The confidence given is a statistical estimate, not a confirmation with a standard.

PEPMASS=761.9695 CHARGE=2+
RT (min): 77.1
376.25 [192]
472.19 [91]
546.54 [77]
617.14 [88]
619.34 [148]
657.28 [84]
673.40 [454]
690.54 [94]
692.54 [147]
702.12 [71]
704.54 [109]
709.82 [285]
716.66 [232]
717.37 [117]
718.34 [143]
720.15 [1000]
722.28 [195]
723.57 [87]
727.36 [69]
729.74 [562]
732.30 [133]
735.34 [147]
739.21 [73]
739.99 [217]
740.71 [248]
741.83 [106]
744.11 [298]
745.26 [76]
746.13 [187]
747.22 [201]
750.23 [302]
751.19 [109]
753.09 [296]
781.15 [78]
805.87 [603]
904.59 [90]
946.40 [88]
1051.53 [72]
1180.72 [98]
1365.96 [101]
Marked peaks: {"y1": 376.25, "y2": 546.54, "y4": 704.54, "y5": 805.87, "y6": 904.59, "y7": 1051.53, "y8": 1180.72, "b2": 472.19, "b3": 619.34, "b4": 718.34, "parent-H2O^2": 753.09}
First choice: (tmt)-IEFVTGTK(ac)K(tmt)
Confidence: firm
Runners-up: none
PTMs: a TMT 6/10/11-plex tag on the N-terminus, acetylation on K8 and a TMT 6/10/11-plex tag on K9
Precursor mass error: +4.7 ppm
Bond coverage: 7 of 8
Protein: SAP30-binding protein (SAP30BP, Q9UHR5)
Taxon: Homo sapiens
Order taken from the database: G6-T7

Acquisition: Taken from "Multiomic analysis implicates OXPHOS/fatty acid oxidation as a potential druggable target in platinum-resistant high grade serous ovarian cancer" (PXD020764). The origin of the sample is Homo sapiens. Proteolysis: trypsin. Acquisition details: instrument Orbitrap Fusion, fragmentation CID. Fragment tolerance: 0.5 m/z.